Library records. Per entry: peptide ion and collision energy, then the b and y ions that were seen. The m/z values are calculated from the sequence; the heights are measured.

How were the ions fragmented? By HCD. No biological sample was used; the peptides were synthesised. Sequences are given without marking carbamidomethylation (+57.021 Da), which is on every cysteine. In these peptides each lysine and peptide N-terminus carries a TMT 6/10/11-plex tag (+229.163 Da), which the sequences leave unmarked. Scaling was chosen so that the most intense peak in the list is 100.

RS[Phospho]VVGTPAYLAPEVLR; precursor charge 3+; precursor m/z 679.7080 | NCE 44
175.119/100% "y1", 193.639/17% "b1(2+)",
194.139/2% "y3(2+)", 277.138/79% "b2(2+)",
288.203/15% "y2", 307.187/21% "y5(2+)",
326.673/8% "b3(2+)", 376.207/14% "b4(2+)",
386.271/22% "b1", 387.271/44% "y3",
404.718/18% "b5(2+)", 503.768/9% "b7(2+)",
516.314/19% "y4", 539.286/27% "b8(2+)",
613.367/92% "y5", 620.818/6% "b9(2+)",
684.404/67% "y6", 751.406/5% "b4",
797.488/41% "y7", 960.551/24% "y8",
1031.588/16% "y9", 1128.641/18% "y10",
1286.710/3% "y12"

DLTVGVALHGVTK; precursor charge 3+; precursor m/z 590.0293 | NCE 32
345.197/3% "b1", 376.276/10% "y1",
385.740/76% "y5(2+)", 442.282/9% "y6(2+)",
458.281/2% "b2", 477.323/34% "y2",
477.800/5% "y7(2+)", 555.845/2% "y9(2+)",
559.329/6% "b3", 568.337/27% "b9(2+)",
576.392/20% "y3", 596.848/30% "b10(2+)",
633.413/100% "y4", 646.382/13% "b11(2+)",
658.397/7% "b4", 696.906/2% "b12(2+)",
712.445/2% "y12(2+)", 715.419/23% "b5",
770.472/27% "y5", 814.487/17% "b6",
883.556/3% "y6", 885.524/43% "b7",
954.593/2% "y7", 998.608/36% "b8"

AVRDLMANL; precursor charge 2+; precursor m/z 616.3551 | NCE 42
132.102/12% "y1", 246.145/15% "y2",
301.207/17% "b1", 336.206/100% "b4(2+)",
392.748/18% "b5(2+)", 400.276/21% "b2",
458.268/41% "b6(2+)", 493.786/38% "b7(2+)",
550.808/32% "b8(2+)", 556.377/5% "b3",
671.404/12% "b4", 784.488/6% "b5",
915.528/17% "b6", 931.503/6% "y8",
986.565/8% "b7", 1100.608/5% "b8"

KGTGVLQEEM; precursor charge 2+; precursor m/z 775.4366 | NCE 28
150.058/7% "y1", 279.101/2% "y2",
408.144/3% "y3", 451.297/20% "b5(2+)",
507.839/30% "b6(2+)", 536.202/4% "y4",
571.869/60% "b7(2+)", 587.428/7% "b1",
636.390/85% "b8(2+)", 644.450/1% "b2",
649.286/2% "y5", 700.911/100% "b9(2+)",
745.497/2% "b3", 802.519/2% "b4",
901.587/10% "b5", 963.445/1% "y9",
1014.671/10% "b6", 1142.730/5% "b7",
1271.772/2% "b8"